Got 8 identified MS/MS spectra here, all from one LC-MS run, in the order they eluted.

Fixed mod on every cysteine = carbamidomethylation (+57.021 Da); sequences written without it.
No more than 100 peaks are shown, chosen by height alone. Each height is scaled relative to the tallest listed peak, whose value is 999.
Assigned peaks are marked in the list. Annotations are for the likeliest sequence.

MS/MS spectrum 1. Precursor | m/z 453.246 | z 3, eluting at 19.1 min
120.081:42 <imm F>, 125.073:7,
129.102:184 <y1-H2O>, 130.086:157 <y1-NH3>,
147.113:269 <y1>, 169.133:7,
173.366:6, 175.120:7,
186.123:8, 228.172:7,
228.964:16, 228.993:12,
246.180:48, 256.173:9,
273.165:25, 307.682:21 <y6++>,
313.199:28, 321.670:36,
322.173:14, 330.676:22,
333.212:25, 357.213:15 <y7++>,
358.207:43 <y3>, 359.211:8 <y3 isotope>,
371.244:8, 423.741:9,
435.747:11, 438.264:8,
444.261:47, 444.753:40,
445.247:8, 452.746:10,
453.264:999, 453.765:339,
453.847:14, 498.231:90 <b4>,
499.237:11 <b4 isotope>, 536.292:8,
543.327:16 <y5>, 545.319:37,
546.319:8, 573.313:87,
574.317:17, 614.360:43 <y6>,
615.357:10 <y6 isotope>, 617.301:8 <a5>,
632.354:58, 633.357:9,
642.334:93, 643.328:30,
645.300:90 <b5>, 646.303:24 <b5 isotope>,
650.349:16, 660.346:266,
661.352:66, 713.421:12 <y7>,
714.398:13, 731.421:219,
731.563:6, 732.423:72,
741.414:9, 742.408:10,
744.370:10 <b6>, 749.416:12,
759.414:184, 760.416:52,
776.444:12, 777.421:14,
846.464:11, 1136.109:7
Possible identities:
  REPDFVAGKPNK	secure
Modified residues: none
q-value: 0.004
Order not shown by the fragments: R1-D4, G8-K9, P10-N11
Another precursor seems to contribute: RVGPYSVK, charge 2, m/z 453.26; its peaks: y2 246.180, b3 313.199, y3 333.212, b5 573.313, y6 650.349, b6 660.346, y7 749.416, b7 759.414

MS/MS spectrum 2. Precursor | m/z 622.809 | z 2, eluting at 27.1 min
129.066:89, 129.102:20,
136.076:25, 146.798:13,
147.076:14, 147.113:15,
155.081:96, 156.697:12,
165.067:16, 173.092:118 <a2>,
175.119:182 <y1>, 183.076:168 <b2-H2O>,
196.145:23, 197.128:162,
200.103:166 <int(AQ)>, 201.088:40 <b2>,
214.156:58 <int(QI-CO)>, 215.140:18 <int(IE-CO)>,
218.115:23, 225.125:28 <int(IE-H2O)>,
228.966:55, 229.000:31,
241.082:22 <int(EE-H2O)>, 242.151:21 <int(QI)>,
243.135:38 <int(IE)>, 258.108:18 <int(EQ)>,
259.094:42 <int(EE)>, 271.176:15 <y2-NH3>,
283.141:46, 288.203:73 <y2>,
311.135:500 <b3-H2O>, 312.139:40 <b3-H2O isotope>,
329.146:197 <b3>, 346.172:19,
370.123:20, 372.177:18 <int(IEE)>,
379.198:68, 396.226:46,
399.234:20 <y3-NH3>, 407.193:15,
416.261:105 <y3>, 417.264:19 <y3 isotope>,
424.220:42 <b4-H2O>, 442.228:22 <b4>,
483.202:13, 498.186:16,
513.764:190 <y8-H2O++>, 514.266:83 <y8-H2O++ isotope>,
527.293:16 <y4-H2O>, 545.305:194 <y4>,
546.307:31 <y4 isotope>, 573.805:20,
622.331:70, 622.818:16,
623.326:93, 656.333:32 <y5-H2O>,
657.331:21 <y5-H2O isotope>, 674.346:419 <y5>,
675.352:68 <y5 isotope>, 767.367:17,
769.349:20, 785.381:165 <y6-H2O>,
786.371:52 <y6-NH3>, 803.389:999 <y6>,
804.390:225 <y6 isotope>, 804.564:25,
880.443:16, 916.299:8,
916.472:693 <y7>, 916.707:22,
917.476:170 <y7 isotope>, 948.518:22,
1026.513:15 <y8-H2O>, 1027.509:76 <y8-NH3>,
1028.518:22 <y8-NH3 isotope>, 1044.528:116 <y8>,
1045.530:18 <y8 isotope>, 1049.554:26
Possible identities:
  EAQIEEEQIR	secure
Modified residues: none
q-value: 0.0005
Order not shown by the fragments: E1-A2

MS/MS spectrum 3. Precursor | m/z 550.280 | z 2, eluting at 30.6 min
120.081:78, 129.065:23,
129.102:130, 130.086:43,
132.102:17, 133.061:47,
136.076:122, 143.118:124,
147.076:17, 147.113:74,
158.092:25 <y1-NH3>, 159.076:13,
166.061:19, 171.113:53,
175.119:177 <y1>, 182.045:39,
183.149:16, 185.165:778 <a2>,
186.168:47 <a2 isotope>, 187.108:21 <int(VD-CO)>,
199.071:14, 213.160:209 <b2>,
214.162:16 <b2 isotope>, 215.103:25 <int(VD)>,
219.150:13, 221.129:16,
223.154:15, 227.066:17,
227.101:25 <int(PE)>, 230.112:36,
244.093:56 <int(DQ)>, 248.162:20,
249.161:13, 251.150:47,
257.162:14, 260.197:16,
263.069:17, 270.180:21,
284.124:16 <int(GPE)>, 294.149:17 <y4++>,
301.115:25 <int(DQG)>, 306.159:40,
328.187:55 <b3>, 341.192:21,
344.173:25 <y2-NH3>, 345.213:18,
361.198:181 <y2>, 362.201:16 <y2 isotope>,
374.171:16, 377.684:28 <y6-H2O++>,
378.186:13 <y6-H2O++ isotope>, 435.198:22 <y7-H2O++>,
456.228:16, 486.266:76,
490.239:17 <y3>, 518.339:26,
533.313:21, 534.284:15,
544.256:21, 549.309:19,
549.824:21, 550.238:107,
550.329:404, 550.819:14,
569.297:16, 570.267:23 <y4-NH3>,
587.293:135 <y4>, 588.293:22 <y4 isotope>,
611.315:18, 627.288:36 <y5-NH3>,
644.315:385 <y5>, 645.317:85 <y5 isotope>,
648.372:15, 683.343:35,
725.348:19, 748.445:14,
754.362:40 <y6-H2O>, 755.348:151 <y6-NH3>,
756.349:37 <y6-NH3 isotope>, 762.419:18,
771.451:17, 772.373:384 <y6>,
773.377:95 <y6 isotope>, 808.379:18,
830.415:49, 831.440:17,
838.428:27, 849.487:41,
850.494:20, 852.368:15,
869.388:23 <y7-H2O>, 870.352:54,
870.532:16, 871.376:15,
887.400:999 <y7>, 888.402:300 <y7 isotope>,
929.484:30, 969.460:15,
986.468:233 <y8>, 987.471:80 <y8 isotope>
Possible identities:
  IVDQGPEWR	secure
Modified residues: none
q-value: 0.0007
Order not shown by the fragments: none

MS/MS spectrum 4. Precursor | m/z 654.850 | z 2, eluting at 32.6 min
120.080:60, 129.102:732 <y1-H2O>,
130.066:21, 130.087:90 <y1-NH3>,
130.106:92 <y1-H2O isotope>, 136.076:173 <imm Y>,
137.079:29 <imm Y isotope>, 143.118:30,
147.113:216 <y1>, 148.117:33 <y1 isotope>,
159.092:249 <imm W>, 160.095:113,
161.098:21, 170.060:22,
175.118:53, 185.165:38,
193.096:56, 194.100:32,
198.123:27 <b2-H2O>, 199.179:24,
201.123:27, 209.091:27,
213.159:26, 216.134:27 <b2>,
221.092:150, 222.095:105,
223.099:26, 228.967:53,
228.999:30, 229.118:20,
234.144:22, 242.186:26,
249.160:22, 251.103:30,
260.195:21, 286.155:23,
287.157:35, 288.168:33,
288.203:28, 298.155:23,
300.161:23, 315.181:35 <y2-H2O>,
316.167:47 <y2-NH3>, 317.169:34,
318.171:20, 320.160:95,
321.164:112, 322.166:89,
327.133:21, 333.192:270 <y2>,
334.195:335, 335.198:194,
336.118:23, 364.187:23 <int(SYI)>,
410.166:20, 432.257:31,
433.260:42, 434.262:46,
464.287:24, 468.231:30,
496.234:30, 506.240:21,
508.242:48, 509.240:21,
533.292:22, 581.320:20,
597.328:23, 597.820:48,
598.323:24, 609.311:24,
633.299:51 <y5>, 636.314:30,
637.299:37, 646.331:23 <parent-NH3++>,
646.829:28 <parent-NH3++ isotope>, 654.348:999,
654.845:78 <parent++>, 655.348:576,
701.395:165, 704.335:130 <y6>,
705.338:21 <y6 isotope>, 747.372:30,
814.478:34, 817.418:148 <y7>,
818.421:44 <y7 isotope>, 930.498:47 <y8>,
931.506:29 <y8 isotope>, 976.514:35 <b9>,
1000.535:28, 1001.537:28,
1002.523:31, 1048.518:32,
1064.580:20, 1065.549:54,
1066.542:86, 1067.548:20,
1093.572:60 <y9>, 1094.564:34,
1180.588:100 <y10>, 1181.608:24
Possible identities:
  KSYILAGNEWK	secure
Modified residues: none
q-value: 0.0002
Order not shown by the fragments: G7-E9

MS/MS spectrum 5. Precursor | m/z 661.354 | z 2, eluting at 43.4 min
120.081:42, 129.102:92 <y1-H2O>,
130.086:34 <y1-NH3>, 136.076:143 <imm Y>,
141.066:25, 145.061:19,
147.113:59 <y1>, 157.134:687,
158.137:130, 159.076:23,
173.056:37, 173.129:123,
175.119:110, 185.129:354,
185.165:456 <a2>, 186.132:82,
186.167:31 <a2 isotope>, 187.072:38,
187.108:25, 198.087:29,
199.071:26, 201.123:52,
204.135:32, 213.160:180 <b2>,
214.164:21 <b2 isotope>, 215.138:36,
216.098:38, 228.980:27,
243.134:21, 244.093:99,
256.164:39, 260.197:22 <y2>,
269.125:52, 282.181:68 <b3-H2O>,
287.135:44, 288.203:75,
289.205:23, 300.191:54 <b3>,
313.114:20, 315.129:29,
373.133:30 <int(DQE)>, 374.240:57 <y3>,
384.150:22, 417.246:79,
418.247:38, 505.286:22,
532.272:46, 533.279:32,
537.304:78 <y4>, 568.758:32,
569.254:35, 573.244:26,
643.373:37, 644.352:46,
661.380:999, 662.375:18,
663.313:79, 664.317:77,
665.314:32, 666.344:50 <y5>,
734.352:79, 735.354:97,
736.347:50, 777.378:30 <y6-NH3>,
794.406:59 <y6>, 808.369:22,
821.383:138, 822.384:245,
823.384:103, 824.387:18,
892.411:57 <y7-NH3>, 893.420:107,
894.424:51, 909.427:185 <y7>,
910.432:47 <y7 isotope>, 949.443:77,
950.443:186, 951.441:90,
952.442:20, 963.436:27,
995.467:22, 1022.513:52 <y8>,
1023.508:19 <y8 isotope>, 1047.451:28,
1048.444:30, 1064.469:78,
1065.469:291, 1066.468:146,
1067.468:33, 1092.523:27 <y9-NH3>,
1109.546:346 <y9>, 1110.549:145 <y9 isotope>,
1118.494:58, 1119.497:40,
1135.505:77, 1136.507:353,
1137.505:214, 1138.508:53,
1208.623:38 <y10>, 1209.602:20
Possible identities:
  IVSIDQEYNLK	secure
Modified residues: none
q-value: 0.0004
Order not shown by the fragments: none

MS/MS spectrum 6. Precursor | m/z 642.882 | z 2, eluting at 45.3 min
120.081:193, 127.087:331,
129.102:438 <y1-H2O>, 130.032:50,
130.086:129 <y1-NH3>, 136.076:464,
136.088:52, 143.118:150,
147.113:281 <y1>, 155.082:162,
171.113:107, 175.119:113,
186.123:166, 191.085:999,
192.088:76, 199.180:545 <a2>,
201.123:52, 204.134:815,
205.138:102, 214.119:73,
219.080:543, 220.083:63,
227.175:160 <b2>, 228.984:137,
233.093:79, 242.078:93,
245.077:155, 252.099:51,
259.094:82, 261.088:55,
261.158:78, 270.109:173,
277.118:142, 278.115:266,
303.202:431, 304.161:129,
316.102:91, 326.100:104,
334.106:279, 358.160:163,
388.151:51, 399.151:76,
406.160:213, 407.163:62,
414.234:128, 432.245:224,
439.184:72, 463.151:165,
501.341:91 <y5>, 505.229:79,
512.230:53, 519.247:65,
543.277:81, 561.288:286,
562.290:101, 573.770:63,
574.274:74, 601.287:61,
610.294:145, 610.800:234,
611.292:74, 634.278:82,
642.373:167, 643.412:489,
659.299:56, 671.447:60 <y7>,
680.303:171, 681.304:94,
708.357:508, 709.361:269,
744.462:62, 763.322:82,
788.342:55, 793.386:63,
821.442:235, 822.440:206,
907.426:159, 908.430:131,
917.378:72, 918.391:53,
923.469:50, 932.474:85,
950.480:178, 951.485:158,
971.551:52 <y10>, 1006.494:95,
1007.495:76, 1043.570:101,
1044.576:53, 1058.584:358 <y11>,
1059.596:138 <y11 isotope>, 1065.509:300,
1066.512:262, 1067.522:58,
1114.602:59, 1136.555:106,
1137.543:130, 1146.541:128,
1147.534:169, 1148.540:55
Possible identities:
  IISGNEAVALAVK	probable
Modified residues: none
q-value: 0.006
Order not shown by the fragments: G4-E6, A7-V8, A9-V12

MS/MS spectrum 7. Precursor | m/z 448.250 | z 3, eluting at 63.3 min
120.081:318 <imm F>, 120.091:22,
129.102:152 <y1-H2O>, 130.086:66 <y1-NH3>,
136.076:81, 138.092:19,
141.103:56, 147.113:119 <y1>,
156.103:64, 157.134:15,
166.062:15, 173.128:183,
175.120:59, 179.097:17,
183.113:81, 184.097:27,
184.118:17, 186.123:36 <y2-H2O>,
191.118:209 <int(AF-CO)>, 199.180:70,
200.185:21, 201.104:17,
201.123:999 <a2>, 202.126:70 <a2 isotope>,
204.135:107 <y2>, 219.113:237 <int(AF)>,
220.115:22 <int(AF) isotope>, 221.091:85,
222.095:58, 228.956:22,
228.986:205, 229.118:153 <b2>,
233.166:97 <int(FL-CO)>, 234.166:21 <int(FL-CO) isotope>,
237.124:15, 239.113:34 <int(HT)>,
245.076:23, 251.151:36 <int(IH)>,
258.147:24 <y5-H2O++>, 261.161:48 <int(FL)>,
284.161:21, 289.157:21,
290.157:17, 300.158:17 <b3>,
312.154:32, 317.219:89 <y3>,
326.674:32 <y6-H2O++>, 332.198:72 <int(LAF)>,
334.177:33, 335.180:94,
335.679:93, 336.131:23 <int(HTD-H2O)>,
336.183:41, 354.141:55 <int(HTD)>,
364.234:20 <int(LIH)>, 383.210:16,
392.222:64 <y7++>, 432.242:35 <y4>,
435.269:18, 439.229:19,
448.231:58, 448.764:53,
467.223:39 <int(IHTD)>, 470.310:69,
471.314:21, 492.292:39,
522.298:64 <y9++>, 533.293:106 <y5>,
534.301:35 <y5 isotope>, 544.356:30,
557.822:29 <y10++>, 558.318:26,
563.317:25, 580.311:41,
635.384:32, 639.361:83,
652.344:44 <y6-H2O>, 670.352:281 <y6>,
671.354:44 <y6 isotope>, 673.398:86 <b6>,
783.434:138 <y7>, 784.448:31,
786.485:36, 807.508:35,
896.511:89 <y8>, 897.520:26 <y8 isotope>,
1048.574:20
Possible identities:
  DLAFLIHTDLGK	secure
Modified residues: none
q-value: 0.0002
Order not shown by the fragments: D1-L2

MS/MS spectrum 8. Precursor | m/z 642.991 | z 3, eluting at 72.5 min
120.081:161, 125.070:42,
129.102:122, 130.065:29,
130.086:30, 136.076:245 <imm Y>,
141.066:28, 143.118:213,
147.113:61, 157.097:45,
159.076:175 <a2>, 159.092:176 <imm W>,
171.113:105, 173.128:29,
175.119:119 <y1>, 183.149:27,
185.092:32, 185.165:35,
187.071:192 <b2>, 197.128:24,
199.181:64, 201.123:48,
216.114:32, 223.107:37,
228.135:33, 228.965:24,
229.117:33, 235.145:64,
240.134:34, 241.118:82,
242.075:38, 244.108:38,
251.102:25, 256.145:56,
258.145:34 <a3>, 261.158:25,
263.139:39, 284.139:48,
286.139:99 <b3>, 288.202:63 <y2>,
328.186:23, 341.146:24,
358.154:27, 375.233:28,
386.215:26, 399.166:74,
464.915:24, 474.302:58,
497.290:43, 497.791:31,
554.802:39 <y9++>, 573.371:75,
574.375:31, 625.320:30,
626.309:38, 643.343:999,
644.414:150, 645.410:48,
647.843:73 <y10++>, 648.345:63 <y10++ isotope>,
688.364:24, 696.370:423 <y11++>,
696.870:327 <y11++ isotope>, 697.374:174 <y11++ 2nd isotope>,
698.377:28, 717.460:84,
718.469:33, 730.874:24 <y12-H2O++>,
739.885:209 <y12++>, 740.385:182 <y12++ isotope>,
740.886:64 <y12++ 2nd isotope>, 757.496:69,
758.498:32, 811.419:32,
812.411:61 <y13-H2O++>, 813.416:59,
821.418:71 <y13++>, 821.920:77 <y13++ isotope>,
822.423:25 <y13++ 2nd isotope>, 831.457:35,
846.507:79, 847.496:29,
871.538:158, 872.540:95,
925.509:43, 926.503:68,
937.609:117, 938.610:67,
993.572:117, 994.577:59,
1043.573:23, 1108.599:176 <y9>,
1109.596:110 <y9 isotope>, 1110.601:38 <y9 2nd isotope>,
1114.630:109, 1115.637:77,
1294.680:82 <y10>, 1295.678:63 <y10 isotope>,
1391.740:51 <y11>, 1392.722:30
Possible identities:
  DAVYSPWEYESALKLR	secure
Modified residues: none
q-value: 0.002
Order not shown by the fragments: D1-A2, E8-K14

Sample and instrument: Conditions of this sample: organism: Metallosphaera javensis and Candidatus Micrarchaeota ARM-1; material: whole cells; treatment: co-culture with symbiont ARM-1. Protein cleavage by trypsin. Acquisition: HCD on Orbitrap Exploris 480.